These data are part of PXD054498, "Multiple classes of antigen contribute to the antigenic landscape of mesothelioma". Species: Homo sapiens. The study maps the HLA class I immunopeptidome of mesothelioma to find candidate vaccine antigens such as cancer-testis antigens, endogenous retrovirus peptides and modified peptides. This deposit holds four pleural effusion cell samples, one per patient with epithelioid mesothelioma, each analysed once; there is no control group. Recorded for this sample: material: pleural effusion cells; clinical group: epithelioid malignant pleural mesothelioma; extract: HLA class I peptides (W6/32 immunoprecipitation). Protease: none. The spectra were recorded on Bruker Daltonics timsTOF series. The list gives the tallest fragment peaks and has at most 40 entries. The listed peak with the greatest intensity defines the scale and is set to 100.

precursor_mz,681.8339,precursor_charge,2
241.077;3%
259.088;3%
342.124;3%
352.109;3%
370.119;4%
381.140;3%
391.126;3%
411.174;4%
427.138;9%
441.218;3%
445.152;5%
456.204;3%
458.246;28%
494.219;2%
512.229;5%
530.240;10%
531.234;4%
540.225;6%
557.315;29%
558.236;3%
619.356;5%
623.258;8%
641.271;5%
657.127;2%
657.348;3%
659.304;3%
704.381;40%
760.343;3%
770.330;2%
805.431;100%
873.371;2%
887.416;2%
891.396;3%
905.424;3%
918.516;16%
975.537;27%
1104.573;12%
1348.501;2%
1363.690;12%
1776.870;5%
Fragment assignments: 458.246: y3 +PRW; 557.315: y4 +V; 704.381: y5 +F; 805.431: y6 +T; 918.516: y7 +I; 975.537: y8 +G; 1104.573: y9 +E; 259.088: b2 +EE; 445.152: b4 +EG; 558.236: b5 +I; 905.424: b8 +TFV; 441.218: y3-NH3; 241.077: b2-H2O; 370.119: b3-H2O; 427.138: b4-H2O; 540.225: b5-H2O; 641.271: b6-H2O; 887.416: b8-H2O; 530.240: a5; 531.234: a5 M+1
Sequences that fit:
#1 EEEGITFVPRW [0.99]
Calculated monoisotopic mass: 1361.6616 Da; Error: -6.1 ppm; Bonds covered: 7 of 10; Taxon: Homo sapiens; Neutral mass: 1361.653 Da; Order not fixed by the main ion series: P9-W11